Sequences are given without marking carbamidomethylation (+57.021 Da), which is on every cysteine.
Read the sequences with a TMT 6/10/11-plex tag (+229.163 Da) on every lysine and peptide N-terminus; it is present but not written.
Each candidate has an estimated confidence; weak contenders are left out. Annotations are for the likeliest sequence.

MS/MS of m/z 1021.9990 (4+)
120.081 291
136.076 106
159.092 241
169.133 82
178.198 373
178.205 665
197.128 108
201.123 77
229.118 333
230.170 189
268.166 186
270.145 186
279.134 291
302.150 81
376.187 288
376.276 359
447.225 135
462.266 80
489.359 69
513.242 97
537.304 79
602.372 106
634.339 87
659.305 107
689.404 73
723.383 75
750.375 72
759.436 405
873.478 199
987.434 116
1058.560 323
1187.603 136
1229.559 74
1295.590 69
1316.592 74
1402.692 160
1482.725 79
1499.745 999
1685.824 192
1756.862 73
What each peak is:
1499.75,y14
759.44,y7
1058.56,y10
120.08,imm(F)
159.09,imm(W)
873.48,y8
1685.82,y15
230.17,intact tag
270.15,internal PAT
268.17,internal VPA
1402.69,y13
1187.60,y11
197.13,internal VP
169.13,internal VP-CO
462.27,y4
1482.73,y14-NH3
537.30,internal PATPVA
201.12,internal SL
1756.86,y16
750.38,y14 2+
Sequence: FATEATSDWLNANNVPATPVAWPSQEGQNPSLSSIR
Probability correct: 90%
Other candidates: n/a
Intensity explained: 54%
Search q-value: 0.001
Organism: Mus musculus
Precursor neutral mass: 4083.967 Da

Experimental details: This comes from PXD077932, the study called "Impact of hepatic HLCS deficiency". The sample comes from Mus musculus. Recorded for this sample: run type: fraction series; material: liver; genotype: Hlcs floxed; time: 24 h fasted; tmt mix: eGFP-injected control and iCre-injected Hlcs liver knockout; fraction: 2. The protein sample was treated with trypsin for digestion. Note that the data were acquired on Orbitrap Fusion Lumos with HCD fragmentation.